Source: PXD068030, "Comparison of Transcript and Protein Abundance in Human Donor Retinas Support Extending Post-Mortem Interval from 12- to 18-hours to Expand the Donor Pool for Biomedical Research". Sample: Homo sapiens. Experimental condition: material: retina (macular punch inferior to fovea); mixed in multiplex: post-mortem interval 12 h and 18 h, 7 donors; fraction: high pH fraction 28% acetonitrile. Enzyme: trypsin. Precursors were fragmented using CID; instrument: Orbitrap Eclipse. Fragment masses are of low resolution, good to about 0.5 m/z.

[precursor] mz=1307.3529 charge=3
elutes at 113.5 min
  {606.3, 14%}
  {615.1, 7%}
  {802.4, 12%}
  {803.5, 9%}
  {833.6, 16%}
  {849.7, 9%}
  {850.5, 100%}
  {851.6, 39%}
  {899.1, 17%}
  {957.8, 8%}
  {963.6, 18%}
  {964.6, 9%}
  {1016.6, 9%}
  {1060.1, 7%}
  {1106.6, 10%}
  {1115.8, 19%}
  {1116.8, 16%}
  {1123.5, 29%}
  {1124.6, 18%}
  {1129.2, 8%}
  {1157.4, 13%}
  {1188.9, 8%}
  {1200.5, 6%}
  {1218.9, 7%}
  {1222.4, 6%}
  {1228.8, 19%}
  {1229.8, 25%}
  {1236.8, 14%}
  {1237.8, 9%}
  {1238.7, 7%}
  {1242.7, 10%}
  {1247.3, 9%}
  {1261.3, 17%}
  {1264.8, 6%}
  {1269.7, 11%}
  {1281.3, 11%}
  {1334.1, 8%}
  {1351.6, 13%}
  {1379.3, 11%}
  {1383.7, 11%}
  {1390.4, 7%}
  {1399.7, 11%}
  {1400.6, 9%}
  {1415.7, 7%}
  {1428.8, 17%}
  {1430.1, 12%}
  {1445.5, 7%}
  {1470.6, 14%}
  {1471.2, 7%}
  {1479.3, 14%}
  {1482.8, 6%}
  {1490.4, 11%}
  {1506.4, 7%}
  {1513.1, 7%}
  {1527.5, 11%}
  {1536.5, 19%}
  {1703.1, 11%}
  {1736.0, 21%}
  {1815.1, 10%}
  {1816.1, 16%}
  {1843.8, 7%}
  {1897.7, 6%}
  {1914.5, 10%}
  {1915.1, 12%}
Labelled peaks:
850.5: y5
963.6: y6 +L
1123.5: y7 +C(cam)
1236.8: y8 +L
1383.7: y9 +F
1188.9: y18^2
606.3: b3 +(tmtpro)-SLT
802.4: b5 +PV
1016.6: b7 +TL
1115.8: b8 +V
1228.8: b9 +L
615.1: b9^2
1428.8: b11 +AE
1815.1: b15
957.8: b16^2 +V
1479.3: b24^2
1106.6: y7-17
899.1: b15-18^2
1390.4: b23-18^2
851.6: y5 iso1
964.6: y6 iso1
1116.8: b8 iso1
1124.6: y7 iso1
1237.8: y8 iso1
Sequence: (tmtpro)-SLTPVTLVLAEDGTIVDDDDYFLC(cam)LPSNTK(tmtpro)
Reliability: good, 90%
Mods: a TMTpro tag on the N-terminus, carbamidomethylation on C24 and a TMTpro tag on K30
Formula: C162[13C]14H281N35[15N]4O58S
Calculated mass: 3919.0309 Da
Mass error: +1.5 ppm
Intensity explained: 51%
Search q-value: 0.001
Protein's organism: Homo sapiens
Observed mass: 3919.037 Da
Order taken from the database: S1-T3, P4-V5, T6-L7, A10-E11, G13-I15, D17-Y21, P26-K30